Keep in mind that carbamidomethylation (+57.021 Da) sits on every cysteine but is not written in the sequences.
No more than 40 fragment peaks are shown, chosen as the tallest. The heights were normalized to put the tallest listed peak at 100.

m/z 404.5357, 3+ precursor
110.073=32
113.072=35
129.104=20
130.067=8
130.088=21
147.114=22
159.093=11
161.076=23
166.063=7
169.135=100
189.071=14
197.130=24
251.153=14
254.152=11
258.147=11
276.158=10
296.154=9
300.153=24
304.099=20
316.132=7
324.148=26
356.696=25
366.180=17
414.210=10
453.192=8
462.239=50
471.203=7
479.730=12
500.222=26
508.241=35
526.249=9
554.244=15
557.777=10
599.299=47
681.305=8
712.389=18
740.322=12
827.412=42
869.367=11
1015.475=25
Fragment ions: 110.073 is H immonium; 129.104 is y1-H2O+; 130.067 is y2-NH3++; 130.088 is y1-NH3+; 147.114 is y1+; 159.093 is W immonium; 161.076 is int. GM-CO; 169.135 is a2+; 189.071 is int. GM; 197.130 is b2+; 251.153 is int. IH; 254.152 is b3+; 258.147 is y2-H2O+; 276.158 is y2+; 296.154 is int. HW-CO; 300.153 is y4++; 304.099 is int. GMD; 316.132 is int. WE; 324.148 is int. HW; 356.696 is y5++; 366.180 is int. DIH; 414.210 is y6++; 453.192 is int. HWE; 462.239 is y3+; 479.730 is y7++; 500.222 is b5+; 508.241 is y8++; 557.777 is y9++; 599.299 is y4+; 712.389 is y5+; 827.412 is y6+; 1015.475 is y8+
Peptide matches:
* PVGMDIHWEK 99%
Modifications: none; Calculated monoisotopic mass: 1210.5805 Da; Error: +3.9 ppm; Cleavages seen: 9 of 9; Precursor neutral mass: 1210.585 Da; Order not shown by the fragments: none

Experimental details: This sample is of Homo sapiens origin. The protease here was trypsin. Peptide fragmentation: HCD.